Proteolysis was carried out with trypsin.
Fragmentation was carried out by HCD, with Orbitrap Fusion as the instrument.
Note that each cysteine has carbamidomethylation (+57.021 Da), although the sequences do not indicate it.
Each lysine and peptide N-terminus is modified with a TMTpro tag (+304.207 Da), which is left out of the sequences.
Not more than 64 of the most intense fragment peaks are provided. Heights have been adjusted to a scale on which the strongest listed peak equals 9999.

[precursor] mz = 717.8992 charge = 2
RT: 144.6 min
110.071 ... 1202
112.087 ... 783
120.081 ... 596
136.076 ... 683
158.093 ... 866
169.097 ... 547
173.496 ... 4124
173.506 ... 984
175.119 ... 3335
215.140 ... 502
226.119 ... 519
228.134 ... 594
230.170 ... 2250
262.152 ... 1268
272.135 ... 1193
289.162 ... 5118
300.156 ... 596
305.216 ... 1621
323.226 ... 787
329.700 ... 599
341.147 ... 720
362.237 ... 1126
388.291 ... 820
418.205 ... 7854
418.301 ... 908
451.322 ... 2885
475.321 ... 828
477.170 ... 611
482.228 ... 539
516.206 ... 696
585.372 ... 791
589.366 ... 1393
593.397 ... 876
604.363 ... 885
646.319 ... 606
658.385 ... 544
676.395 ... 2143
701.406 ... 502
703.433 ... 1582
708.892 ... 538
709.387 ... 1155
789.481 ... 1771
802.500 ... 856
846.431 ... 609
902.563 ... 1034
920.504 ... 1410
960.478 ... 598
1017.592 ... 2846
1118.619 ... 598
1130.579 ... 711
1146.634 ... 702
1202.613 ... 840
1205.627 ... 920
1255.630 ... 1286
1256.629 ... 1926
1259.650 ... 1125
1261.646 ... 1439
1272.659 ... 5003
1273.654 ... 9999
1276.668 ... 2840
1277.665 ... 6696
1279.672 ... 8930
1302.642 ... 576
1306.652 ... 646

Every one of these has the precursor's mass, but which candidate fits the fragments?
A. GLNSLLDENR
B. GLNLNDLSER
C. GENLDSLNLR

Answer: A (GLNSLLDENR).

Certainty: firm
Assignments:
112.087: imm R-NH3
158.093: y1-NH3
175.119: y1
272.135: y2-NH3
289.162: y2
305.216: whole tag
362.237: b1
418.205: y3
475.321: b2
516.206: y4-NH3
589.366: b3
646.319: y5
658.385: b4-H2O
676.395: b4
708.892: precursor-H2O++
709.387: precursor-NH3++
789.481: b5
846.431: y7
902.563: b6
960.478: y8
1017.592: b7
1146.634: b8